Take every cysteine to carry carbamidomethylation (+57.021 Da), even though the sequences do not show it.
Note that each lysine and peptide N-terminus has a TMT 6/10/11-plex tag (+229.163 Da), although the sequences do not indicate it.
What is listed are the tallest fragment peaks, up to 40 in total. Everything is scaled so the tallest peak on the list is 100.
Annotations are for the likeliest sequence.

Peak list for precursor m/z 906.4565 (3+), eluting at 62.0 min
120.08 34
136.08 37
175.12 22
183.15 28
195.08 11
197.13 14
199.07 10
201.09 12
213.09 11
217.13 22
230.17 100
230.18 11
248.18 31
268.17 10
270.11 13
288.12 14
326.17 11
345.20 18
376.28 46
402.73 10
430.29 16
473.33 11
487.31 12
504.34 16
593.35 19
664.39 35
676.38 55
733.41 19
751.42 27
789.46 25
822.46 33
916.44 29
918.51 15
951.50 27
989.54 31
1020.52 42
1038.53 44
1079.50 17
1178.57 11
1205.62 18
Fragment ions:
- immonium F, 120.08
- immonium Y, 136.08
- y1, 175.12
- int(AE), 201.09
- intact tag, 230.17
- int(PLG), 268.17
- int(SAE-H2O), 270.11
- int(SAE), 288.12
- b2, 430.29
- b3, 593.35
- b4, 664.39
- y6, 676.38
- b5-H2O, 733.41
- b5, 751.42
- y7, 789.46
- b6, 822.46
- y8, 918.51
- b7, 951.50
- y9, 989.54
- b8-H2O, 1020.52
- b8, 1038.53
- y11, 1205.62
Candidate sequences:
1. LSYASAESLETMSEAELPLGFSR [0.99]
Molecular formula: C116[13C]4H190N27[15N]O41S
Precursor mass error: +0.3 ppm
Matched intensity: 67%
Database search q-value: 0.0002
Precursor neutral mass: 2716.348 Da

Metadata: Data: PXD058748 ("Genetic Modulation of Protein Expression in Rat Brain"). The material is from Rattus norvegicus. Sample conditions: material: whole brain. The peptides result from digestion with trypsin. Fragmentation was carried out by HCD, with Orbitrap Fusion as the instrument.